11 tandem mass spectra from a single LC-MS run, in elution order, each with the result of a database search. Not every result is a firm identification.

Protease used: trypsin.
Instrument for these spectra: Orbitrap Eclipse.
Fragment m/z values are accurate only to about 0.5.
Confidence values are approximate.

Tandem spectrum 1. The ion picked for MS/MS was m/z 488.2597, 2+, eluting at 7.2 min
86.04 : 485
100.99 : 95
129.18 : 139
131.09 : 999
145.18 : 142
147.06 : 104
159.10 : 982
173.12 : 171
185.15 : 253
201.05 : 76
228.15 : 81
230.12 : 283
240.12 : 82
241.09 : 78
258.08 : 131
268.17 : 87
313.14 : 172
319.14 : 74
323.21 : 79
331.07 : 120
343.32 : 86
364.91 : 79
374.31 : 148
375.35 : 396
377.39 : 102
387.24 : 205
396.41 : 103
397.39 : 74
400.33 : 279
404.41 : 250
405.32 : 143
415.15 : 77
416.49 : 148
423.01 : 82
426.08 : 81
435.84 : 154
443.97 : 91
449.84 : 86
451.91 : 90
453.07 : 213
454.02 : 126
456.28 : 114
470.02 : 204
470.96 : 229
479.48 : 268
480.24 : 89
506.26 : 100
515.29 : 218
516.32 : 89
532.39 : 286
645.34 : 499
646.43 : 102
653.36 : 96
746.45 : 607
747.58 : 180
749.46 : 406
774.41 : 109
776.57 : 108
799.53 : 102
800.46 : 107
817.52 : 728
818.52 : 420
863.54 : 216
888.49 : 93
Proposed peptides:
1. SAATLQQEK, probable, 95%
Peak assignments: 86.04 -> immonium L/I | 129.18 -> y1-H2O+ | 131.09 -> a2+ | 147.06 -> y1+ | 159.10 -> b2+ | 230.12 -> b3+ | 313.14 -> b4-H2O+ | 323.21 -> y5++ | 364.91 -> y6-H2O++ | 387.24 -> y3-NH3+ | 479.48 -> precursor-H2O++ | 515.29 -> y4-NH3+ | 516.32 -> y4-NH3+ iso1 | 532.39 -> y4+ | 645.34 -> y5+ | 646.43 -> y5+ iso1 | 746.45 -> y6+ | 747.58 -> y6+ iso1 | 800.46 -> y7-NH3+ | 817.52 -> y7+ | 818.52 -> y7+ iso1 | 888.49 -> y8+

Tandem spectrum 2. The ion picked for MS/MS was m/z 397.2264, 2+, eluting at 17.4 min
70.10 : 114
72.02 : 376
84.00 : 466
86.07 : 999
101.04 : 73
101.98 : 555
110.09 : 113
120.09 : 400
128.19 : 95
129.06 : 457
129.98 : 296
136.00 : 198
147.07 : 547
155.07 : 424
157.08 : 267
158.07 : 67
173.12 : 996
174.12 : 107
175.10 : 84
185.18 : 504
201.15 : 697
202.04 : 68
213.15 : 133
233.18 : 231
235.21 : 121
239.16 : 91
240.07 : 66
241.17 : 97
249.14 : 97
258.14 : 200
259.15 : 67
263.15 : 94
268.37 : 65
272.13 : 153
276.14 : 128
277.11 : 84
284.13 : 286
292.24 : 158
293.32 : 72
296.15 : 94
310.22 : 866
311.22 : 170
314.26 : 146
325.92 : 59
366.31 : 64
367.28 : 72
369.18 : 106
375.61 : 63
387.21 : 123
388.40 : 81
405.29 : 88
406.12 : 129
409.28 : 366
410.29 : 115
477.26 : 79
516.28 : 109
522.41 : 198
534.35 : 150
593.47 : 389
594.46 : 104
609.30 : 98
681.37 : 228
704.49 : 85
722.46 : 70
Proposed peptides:
1. AEAIVYK, probable, 95%
Peak assignments: 72.02 -> immonium V | 86.07 -> immonium L/I | 129.06 -> y1-H2O+ | 136.00 -> immonium Y | 147.07 -> y1+ | 173.12 -> a2+ | 201.15 -> b2+ | 272.13 -> b3+ | 292.24 -> y2-H2O+ | 310.22 -> y2+ | 367.28 -> b4-H2O+ | 409.28 -> y3+ | 410.29 -> y3+ iso1 | 522.41 -> y4+ | 593.47 -> y5+ | 594.46 -> y5+ iso1 | 722.46 -> y6+

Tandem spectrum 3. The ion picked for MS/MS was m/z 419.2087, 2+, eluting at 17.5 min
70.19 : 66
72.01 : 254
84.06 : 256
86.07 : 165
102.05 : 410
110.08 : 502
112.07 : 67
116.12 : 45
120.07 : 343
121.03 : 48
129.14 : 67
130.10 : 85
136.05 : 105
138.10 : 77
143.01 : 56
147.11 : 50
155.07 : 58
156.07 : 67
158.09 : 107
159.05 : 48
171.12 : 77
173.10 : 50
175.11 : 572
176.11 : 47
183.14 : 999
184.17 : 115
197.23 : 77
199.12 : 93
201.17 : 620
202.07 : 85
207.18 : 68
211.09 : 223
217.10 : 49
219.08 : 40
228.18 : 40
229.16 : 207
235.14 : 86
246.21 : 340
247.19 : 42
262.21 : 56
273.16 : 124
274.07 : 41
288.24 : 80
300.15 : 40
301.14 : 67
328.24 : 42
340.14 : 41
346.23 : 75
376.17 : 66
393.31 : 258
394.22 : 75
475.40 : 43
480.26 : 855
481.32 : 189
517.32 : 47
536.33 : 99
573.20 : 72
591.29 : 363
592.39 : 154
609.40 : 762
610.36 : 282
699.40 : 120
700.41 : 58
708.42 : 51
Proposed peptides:
1. EVESFAR, probable, 95%
Peak assignments: 72.01 -> immonium V | 102.05 -> a1+ | 120.07 -> immonium F | 158.09 -> y1-NH3+ | 175.11 -> y1+ | 201.17 -> a2+ | 211.09 -> b2-H2O+ | 228.18 -> y2-H2O+ | 229.16 -> b2+ | 246.21 -> y2+ | 340.14 -> b3-H2O+ | 376.17 -> y3-NH3+ | 393.31 -> y3+ | 394.22 -> y3+ iso1 | 480.26 -> y4+ | 481.32 -> y4+ iso1 | 609.40 -> y5+ | 610.36 -> y5+ iso1 | 708.42 -> y6+

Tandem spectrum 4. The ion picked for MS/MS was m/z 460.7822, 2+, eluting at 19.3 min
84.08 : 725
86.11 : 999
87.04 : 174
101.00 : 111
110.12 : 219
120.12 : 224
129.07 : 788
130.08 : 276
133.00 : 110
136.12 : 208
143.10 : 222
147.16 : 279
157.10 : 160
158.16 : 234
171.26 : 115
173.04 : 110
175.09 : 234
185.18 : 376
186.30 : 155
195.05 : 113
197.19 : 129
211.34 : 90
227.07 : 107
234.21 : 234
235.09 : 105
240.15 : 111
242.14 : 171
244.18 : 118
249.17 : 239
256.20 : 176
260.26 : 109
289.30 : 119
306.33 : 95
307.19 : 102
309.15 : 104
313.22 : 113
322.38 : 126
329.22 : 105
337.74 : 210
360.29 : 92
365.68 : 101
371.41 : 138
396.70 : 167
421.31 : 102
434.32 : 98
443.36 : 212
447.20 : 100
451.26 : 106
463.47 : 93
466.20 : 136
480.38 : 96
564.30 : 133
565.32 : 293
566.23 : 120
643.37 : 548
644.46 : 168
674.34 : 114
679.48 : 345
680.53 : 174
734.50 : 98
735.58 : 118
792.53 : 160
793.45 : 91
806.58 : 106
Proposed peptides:
1. KIEVYLR, uncertain, 60%
2. KLFGSQLK, outside chance, 5%
Peak assignments (best match): 86.11 -> immonium L/I | 101.00 -> a1+ | 136.12 -> immonium Y | 157.10 -> y1-H2O+ | 175.09 -> y1+ | 242.14 -> b2+ | 371.41 -> b3+ | 451.26 -> y3+ | 679.48 -> y5+ | 680.53 -> y5+ iso1 | 792.53 -> y6+ | 793.45 -> y6+ iso1

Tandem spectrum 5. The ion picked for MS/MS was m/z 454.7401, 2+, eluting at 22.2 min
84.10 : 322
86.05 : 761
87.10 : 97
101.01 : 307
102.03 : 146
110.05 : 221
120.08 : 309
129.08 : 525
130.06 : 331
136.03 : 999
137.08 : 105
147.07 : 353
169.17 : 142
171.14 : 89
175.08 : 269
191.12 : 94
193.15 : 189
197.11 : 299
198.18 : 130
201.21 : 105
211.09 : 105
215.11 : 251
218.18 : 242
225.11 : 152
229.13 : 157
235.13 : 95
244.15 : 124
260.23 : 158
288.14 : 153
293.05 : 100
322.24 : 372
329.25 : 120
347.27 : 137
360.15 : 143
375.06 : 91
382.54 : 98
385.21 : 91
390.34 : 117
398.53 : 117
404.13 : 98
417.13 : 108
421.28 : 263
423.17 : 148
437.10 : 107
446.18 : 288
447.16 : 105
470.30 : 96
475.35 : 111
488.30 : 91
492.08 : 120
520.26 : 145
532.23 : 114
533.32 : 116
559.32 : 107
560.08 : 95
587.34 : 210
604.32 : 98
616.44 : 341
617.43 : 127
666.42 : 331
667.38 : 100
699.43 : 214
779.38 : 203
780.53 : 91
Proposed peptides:
1. ELGYVEAK, probable, 90%
Peak assignments: 86.05 -> immonium L/I | 129.08 -> y1-H2O+ | 136.03 -> immonium Y | 147.07 -> y1+ | 215.11 -> a2+ | 218.18 -> y2+ | 225.11 -> b2-H2O+ | 347.27 -> y3+ | 390.34 -> y7++ | 446.18 -> y4+ | 447.16 -> y4+ iso1 | 666.42 -> y6+ | 667.38 -> y6+ iso1 | 779.38 -> y7+ | 780.53 -> y7+ iso1

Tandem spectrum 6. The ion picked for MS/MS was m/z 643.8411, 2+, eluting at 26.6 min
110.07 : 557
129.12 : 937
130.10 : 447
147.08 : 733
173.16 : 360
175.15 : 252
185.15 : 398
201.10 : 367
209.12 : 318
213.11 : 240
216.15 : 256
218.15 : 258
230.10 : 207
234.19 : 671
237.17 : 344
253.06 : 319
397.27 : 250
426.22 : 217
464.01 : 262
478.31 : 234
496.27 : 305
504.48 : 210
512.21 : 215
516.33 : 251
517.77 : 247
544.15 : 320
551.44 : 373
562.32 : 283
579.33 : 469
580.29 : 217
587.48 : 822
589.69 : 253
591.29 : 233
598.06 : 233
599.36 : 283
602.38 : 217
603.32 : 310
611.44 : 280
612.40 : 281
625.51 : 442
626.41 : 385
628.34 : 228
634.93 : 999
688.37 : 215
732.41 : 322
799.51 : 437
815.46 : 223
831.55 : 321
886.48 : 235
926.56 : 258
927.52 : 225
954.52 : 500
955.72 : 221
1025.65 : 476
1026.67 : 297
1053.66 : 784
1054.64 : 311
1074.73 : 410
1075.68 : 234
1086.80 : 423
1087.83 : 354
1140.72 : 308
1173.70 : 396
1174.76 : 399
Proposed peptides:
1. ISGVDRYYVSK, probable, 95%
Peak assignments: 129.12 -> y1-H2O+ | 147.08 -> y1+ | 173.16 -> a2+ | 201.10 -> b2+ | 216.15 -> y2-H2O+ | 230.10 -> a3+ | 234.19 -> y2+ | 496.27 -> y4+ | 544.15 -> y9++ | 587.48 -> y10++ | 611.44 -> b6-NH3+ | 628.34 -> b6+ | 634.93 -> precursor-H2O++ | 815.46 -> y6+ | 926.56 -> a8+ | 954.52 -> b8+ | 955.72 -> b8+ iso1 | 1053.66 -> b9+ | 1054.64 -> b9+ iso1 | 1086.80 -> y9+ | 1087.83 -> y9+ iso1 | 1140.72 -> b10+ | 1173.70 -> y10+

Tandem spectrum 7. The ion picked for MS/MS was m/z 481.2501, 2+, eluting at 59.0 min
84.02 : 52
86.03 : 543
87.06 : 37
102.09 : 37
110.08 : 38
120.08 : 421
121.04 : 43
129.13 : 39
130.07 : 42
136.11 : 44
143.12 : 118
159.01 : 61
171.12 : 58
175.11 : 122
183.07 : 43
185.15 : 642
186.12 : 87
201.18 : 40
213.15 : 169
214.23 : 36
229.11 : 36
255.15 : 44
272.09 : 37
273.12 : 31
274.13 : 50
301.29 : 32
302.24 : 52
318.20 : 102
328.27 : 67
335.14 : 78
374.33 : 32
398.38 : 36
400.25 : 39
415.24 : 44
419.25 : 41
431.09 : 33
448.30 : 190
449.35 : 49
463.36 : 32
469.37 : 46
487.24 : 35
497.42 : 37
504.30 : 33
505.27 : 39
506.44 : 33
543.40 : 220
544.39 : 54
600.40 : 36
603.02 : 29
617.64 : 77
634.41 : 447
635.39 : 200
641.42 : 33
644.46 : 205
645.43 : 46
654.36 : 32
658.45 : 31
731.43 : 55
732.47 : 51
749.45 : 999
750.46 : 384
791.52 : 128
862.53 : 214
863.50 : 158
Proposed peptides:
1. VLDWIC[Carbamidomethyl]R, probable, 95%
Peak assignments: 86.03 -> immonium L/I | 175.11 -> y1+ | 185.15 -> a2+ | 213.15 -> b2+ | 328.27 -> b3+ | 335.14 -> y2+ | 448.30 -> y3+ | 449.35 -> y3+ iso1 | 634.41 -> y4+ | 635.39 -> y4+ iso1 | 731.43 -> y5-H2O+ | 749.45 -> y5+ | 750.46 -> y5+ iso1 | 862.53 -> y6+

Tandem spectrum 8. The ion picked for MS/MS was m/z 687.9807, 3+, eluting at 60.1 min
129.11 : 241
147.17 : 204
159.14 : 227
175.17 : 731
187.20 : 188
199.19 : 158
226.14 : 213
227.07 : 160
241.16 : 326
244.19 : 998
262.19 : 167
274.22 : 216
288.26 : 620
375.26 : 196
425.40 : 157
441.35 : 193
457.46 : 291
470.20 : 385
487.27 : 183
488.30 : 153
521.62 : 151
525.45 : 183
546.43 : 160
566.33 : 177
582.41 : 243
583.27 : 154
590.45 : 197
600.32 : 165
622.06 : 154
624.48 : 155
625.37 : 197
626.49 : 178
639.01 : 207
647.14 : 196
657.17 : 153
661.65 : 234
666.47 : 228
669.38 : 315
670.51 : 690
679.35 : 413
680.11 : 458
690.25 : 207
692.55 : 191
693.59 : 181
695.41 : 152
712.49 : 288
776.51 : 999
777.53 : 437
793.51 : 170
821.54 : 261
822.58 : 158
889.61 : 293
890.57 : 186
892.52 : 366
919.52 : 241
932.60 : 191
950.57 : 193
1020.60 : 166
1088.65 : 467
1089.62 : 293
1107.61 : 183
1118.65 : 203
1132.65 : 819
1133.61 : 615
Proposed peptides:
1. DRYM[Oxidation]SPM[Oxidation]EAQEFGILDK, probable, 95%
Peak assignments: 129.11 -> y1-H2O+ | 147.17 -> y1+ | 244.19 -> a2+ | 262.19 -> y2+ | 375.26 -> y3+ | 457.46 -> b7++ | 582.41 -> b4+ | 669.38 -> b5+ | 692.55 -> y6+ | 821.54 -> y7+ | 822.58 -> y7+ iso1 | 1020.60 -> y9+

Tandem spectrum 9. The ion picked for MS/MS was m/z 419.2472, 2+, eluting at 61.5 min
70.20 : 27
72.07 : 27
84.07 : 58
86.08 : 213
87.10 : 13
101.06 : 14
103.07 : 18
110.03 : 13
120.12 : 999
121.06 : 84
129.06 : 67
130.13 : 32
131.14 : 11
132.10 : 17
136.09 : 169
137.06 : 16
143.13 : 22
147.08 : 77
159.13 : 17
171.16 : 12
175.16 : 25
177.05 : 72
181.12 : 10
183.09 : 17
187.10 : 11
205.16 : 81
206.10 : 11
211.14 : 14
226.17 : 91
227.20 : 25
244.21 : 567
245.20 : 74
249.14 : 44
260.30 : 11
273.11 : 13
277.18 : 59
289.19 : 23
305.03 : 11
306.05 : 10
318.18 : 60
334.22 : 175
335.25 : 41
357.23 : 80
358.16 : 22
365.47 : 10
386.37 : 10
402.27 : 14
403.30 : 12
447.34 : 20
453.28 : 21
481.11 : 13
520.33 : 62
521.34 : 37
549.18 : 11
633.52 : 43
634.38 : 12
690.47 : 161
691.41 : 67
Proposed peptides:
1. FGLYLPK, probable, 90%
Peak assignments: 70.20 -> immonium P | 86.08 -> immonium L/I | 129.06 -> y1-H2O+ | 136.09 -> immonium Y | 147.08 -> y1+ | 177.05 -> a2+ | 205.16 -> b2+ | 226.17 -> y2-H2O+ | 244.21 -> y2+ | 318.18 -> b3+ | 357.23 -> y3+ | 358.16 -> y3+ iso1 | 453.28 -> a4+ | 520.33 -> y4+ | 633.52 -> y5+ | 634.38 -> y5+ iso1 | 690.47 -> y6+ | 691.41 -> b6+

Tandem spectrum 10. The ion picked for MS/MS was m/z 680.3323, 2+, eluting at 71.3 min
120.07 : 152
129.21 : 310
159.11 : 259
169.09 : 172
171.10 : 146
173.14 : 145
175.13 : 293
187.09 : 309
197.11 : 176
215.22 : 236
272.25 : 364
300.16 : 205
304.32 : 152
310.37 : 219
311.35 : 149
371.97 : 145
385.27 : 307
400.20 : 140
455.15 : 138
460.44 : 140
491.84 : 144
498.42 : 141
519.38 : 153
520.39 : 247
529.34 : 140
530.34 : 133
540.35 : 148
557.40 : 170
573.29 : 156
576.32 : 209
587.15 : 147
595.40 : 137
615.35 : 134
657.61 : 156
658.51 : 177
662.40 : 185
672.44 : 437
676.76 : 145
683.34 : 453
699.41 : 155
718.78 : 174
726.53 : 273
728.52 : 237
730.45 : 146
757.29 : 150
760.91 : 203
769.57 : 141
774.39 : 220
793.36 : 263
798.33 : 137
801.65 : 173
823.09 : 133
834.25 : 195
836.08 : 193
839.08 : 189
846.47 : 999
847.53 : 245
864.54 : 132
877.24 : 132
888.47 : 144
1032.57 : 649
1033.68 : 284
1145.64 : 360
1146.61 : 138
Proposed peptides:
1. LTLWYYSEER, probable, 95%
Peak assignments: 159.11 -> immonium W | 175.13 -> y1+ | 187.09 -> a2+ | 215.22 -> b2+ | 304.32 -> y2+ | 310.37 -> b3-H2O+ | 520.39 -> y4+ | 683.34 -> y5+ | 846.47 -> y6+ | 847.53 -> y6+ iso1 | 1032.57 -> y7+ | 1033.68 -> y7+ iso1 | 1145.64 -> y8+ | 1146.61 -> y8+ iso1

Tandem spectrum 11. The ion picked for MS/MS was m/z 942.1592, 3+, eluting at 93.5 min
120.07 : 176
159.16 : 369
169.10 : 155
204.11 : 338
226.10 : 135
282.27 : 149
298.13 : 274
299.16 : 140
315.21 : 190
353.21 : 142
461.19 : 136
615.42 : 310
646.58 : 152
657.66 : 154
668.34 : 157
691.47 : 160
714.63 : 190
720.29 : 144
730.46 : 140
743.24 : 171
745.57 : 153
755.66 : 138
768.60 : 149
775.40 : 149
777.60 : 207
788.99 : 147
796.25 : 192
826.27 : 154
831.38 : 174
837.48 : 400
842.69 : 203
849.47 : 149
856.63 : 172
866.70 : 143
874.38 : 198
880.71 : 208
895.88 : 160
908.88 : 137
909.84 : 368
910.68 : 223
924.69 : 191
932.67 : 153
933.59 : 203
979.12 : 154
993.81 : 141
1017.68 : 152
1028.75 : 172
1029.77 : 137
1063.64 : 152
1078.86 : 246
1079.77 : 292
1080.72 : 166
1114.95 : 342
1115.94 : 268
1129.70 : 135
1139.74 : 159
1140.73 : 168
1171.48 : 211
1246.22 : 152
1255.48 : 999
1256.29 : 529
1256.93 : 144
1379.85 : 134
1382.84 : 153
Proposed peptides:
1. WQPAIATVDSYVISYTGEKVPEITR at M+1, probable, 90%
Peak assignments: 159.16 -> immonium W | 298.13 -> b2-NH3+ | 315.21 -> b2+ | 615.42 -> y5+ | 657.66 -> b12-H2O++ | 714.63 -> y6+ | 768.60 -> b7+ | 837.48 -> y23+++ | 842.69 -> y7+ | 849.47 -> b8-H2O+ | 979.12 -> y17++ | 1028.75 -> y9+ or y18++ | 1114.95 -> y20++ | 1129.70 -> y10+ | 1171.48 -> y21++ | 1255.48 -> y23++ | 1379.85 -> y12+